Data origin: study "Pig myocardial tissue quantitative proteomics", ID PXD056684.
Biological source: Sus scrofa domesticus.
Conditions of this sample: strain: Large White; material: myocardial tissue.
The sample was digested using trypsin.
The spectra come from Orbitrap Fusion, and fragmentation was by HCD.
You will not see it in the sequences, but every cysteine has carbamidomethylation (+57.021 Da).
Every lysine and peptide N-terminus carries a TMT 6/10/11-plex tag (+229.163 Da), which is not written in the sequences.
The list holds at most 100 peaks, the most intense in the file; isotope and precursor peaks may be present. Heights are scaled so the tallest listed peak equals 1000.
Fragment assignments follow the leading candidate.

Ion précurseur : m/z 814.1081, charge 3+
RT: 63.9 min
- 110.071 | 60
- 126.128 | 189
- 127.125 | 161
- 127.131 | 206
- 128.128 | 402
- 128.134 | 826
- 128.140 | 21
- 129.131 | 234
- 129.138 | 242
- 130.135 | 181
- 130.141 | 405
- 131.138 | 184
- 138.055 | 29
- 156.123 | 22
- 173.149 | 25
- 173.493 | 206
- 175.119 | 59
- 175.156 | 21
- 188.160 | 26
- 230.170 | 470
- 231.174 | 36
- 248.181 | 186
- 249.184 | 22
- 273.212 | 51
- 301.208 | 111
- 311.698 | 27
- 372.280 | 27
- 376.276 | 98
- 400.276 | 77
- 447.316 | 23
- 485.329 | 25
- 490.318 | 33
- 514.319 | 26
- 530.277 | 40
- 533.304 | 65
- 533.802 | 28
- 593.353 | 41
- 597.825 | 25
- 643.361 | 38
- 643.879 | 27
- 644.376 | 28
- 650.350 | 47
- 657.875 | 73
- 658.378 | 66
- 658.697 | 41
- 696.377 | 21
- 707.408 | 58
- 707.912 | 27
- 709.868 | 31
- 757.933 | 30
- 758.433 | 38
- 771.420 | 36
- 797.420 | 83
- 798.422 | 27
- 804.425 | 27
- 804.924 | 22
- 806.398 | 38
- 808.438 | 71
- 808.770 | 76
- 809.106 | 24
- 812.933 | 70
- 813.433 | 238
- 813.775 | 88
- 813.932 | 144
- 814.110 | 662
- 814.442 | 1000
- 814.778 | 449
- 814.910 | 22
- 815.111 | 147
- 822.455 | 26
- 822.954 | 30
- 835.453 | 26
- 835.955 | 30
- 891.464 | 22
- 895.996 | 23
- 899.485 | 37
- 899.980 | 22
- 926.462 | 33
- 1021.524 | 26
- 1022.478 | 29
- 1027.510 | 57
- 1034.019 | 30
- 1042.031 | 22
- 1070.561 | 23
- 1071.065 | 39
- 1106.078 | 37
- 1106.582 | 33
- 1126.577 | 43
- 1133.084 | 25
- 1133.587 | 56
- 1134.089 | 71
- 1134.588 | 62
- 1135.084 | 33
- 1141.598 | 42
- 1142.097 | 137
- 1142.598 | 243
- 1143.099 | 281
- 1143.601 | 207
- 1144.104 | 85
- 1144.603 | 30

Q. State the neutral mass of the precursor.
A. In daltons, 2439.302, from (m/z − 1.00728) × 3.

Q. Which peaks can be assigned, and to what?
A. y1 (376.28), y2 (490.32), y3 (650.35), y4 (797.42), y5 (926.46), y6 (1027.51), y7 (1126.58), y10 2+ (835.45), y11 2+ (899.49), y14 2+ (1070.56), b1 (301.21), b2 (400.28), b3 (514.32), b4 (643.36), b5 (771.42), b7 2+ (593.35), b8 2+ (657.88), b9 2+ (707.41), b10 2+ (757.93), b11 2+ (822.46), b12 2+ (896.00), a1 (273.21), a2 (372.28), prec-NH3 3+ (808.44), prec 3+ (814.11), cleaved tag (230.17), reporter ion (126.13), reporter ion (127.13), reporter ion (127.13), reporter ion (128.13), reporter ion (128.13), reporter ion (128.14), reporter ion (129.13), reporter ion (129.14), reporter ion (130.14), reporter ion (130.14), reporter ion (131.14), cleaved tag M+1 (231.17), b8 2+ M+1 (658.38), b9 2+ M+1 (707.91), b10 2+ M+1 (758.43), y4 M+1 (798.42), prec-NH3 3+ M+1 (808.77), prec-NH3 3+ M+2 (809.11), prec 3+ M+1 (814.44), prec 3+ M+2 (814.78), prec 3+ M+3 (815.11), b11 2+ M+1 (822.95), y10 2+ M+1 (835.96), y11 2+ M+1 (899.98), y14 2+ M+1 (1071.07)

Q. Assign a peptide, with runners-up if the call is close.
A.
1. AVNEQGKEVTEFCNK (0.99)

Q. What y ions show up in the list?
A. y1, y2, y3, y4, y5, y6, y7, y10, y11 and y14.

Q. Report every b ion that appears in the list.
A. b1, b2, b3, b4, b5, b7, b8, b9, b10, b11 and b12.

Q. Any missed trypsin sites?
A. 1 missed: after K7.

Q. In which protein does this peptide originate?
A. Prostaglandin E synthase 2 (A0A8D1SPP1), residues 227 to 241 (other genes whose proteins hold it: 6).